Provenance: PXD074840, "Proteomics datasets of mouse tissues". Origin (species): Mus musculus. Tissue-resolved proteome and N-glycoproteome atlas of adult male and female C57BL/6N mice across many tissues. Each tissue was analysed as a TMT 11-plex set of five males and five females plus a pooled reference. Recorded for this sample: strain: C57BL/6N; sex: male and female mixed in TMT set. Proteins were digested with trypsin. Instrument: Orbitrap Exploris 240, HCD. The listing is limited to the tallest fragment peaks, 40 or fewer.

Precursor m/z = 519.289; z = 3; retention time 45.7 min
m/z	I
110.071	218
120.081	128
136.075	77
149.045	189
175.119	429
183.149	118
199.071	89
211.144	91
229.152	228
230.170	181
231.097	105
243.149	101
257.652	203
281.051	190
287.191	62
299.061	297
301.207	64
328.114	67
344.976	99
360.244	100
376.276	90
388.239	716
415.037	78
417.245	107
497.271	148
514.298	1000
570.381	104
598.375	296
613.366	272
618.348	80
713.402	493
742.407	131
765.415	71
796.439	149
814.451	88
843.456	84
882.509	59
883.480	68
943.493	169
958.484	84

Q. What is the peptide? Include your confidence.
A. [+229.1629]-GTPLDTEVPLER
ID confidence: very strong, 99%

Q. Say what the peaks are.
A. 175.119 is y1 +R; 417.245 is y3 +LE; 514.298 is y4 +P; 257.652 is y4++; 613.366 is y5 +V; 742.407 is y6 +E; 843.456 is y7 +T; 958.484 is y8 +D; 287.191 is b1 +[+229.1629]-G; 388.239 is b2 +T; 598.375 is b4 +PL; 713.402 is b5 +D; 814.451 is b6 +T; 943.493 is b7 +E; 497.271 is y4-NH3; 796.439 is b6-H2O; 360.244 is a2; 570.381 is a4; 183.149 is internal PL-CO; 211.144 is internal PL; 231.097 is internal TE; 230.170 is cleaved tag

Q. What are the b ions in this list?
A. b1, b2, b4, b5, b6 and b7.

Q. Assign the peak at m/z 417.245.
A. The peak at m/z 417.245 belongs to y3, i.e. the last 3 residues (LER), charge 1+.